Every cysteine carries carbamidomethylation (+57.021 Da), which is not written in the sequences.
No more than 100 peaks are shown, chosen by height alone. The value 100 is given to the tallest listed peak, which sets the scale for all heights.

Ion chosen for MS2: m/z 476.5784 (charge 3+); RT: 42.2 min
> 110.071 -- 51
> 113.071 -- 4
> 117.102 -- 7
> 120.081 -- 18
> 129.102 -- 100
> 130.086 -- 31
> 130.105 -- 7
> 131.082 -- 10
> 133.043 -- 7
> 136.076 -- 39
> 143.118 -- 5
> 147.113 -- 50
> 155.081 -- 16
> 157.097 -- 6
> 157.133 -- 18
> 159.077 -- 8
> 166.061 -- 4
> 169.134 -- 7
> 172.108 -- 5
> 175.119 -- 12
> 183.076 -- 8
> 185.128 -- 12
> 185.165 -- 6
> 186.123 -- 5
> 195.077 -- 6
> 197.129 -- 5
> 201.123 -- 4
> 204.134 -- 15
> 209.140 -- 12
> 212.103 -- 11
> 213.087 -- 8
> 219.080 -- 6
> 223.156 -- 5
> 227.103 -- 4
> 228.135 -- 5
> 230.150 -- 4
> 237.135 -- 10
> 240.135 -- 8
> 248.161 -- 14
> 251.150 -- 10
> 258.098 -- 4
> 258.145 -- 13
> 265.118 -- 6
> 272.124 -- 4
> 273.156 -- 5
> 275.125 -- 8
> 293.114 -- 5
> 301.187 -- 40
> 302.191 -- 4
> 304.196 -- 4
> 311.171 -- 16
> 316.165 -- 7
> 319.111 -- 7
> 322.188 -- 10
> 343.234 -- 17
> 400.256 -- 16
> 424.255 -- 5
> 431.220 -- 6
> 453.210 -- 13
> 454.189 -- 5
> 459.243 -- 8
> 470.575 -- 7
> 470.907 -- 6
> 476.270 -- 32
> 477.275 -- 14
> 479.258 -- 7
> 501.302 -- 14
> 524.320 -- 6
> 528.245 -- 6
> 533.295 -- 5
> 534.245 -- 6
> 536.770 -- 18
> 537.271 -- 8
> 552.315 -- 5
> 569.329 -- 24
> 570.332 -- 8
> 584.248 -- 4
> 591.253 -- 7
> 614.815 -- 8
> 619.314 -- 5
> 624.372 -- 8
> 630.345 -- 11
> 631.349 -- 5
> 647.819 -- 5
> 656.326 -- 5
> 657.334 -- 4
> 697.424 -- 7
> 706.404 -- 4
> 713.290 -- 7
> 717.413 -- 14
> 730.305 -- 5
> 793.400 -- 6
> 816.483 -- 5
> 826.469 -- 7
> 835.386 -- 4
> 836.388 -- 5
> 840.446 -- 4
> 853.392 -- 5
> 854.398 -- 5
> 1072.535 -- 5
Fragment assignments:
147.113: y1 +K
343.234: y3 +PV
569.329: y5 +PE
697.424: y6 +K
826.469: y7 +E
479.258: y8^2 +M
1072.535: y9 +D
536.770: y9^2
614.815: y11^2 +GV
129.102: y1-H2O
130.086: y1-NH3
183.076: b2-NH3
453.210: b5-H2O
454.189: b5-NH3
584.248: b6-H2O
713.290: b7-H2O
534.245: b10-H2O^2
172.108: a2
470.575: p-H2O^3
228.135: internal-AGV
272.124: internal-GVD
130.105: y1-H2O M+1
470.907: p-H2O^3 M+1
537.271: y9^2 M+1
570.332: y5 M+1
Proposed peptide: QAGVDMEKPEPVK (0.99)
Calculated mass: 1426.7126 Da; Intensity explained: 34%; Backbone bonds with an ion: 8 of 12; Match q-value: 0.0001; Protein match: Oligopeptidase F (pepF, A0A857DHE3); Location: 568-580; Precursor neutral mass: 1426.713 Da; Residues the ladder does not order: Q1-A2, G3-V4, P9-E10, P11-V12

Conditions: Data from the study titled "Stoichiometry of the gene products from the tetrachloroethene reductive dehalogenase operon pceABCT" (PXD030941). The sample was sourced from Dehalobacter restrictus. Proteins were cut into peptides with trypsin. Measured on Orbitrap Exploris 480 (HCD).